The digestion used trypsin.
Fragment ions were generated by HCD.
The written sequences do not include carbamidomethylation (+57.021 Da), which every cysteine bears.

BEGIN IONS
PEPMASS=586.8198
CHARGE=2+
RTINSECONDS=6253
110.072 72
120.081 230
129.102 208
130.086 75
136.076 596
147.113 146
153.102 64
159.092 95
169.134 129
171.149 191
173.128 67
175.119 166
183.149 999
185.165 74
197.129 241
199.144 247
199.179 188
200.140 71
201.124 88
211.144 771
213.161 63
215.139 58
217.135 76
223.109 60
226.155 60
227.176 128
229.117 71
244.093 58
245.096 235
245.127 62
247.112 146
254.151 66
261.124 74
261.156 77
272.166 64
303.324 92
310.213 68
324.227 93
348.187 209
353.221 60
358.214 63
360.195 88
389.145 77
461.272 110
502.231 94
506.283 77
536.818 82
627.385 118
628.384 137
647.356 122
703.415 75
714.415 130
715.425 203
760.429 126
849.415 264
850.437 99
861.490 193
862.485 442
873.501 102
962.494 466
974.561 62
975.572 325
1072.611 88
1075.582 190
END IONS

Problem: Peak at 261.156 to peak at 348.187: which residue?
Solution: The spacing comes out at 87.031. That corresponds to serine (S), residue mass 87.032.

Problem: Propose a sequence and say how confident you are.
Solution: PLLSDWLSNK
P(correct): 0.99
Runners-up: nothing close

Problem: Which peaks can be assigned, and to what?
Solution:
m/z 183.15: a2
m/z 211.14: b2
m/z 962.49: y8
m/z 849.42: y7
m/z 348.19: y3
m/z 129.10: y1-H2O
m/z 1075.58: y9
m/z 147.11: y1
m/z 647.36: y5
m/z 461.27: y4
m/z 159.09: imm W
m/z 502.23: int. LSDW
m/z 324.23: b3
m/z 389.15: int. SDW
m/z 261.16: y2
m/z 130.09: y1-NH3